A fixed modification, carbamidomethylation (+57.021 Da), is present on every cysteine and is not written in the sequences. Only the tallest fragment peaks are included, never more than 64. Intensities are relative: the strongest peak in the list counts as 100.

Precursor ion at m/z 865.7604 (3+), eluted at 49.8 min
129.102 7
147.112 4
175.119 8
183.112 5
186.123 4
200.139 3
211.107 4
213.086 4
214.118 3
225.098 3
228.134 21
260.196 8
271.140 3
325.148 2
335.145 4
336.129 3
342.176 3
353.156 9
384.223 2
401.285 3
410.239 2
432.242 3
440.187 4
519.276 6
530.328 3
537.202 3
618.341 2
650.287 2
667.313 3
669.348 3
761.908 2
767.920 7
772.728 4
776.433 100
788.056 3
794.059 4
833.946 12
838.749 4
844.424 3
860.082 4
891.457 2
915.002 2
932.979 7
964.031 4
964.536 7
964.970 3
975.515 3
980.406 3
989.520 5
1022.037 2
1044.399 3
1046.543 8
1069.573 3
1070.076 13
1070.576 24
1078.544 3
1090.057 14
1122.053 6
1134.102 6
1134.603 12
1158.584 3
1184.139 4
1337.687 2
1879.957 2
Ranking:
1) TNHSNIM[Oxidation]DDPFIREHIEELLR, probability 0.90
PTMs: oxidation on M7 | Elemental formula: C111H175N33O37S | Mass error: +1.8 ppm | Cleavages seen: 10 of 20 | Protein match: COP9 signalosome complex subunit 2 (COPS2, P61201) | Residues: 332-352 | Taxon: Homo sapiens | Order taken from the database: T1-N2, N5-I6, P10-E17
Annotated peaks:
| m/z | ion |
|---|---|
| 175.12 | y1 |
| 200.14 | NI-CO internal |
| 213.09 | DP internal |
| 225.10 | HS internal |
| 228.13 | NI internal |
| 335.15 | b3-H2O |
| 336.13 | b3-NH3 |
| 353.16 | b3 |
| 401.29 | y3 |
| 440.19 | b4 |
| 530.33 | y4 |
| 537.20 | b5-NH3 |
| 650.29 | b6-NH3 |
| 667.31 | b6 |
| 767.92 | y12-NH3^2 |
| 776.43 | y12^2 |
| 794.06 | y19^3 |
| 833.95 | y13^2 |
| 844.42 | p-CH4SO^3 |
| 860.08 | p-NH3^3 |
| 891.46 | y14^2 |
| 932.98 | y15-CH4SO^2 |
| 964.97 | y15^2 |
| 980.41 | b9-CH4SO |
| 1044.40 | b9 |
| 1046.54 | y17-CH4SO^2 |
| 1078.54 | y17^2 |
| 1090.06 | y18-CH4SO^2 |
| 1122.05 | y18^2 |

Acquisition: The sample was sourced from Homo sapiens. Experimental condition: clinical group: histologically normal; time: fetal; material: testis; extract: basic reversed-phase peptide fractionation; method: basic reversed-phase fractionation, LTQ Orbitrap Elite; fraction: 27. Proteolysis was carried out with trypsin. Ions fragmented via HCD.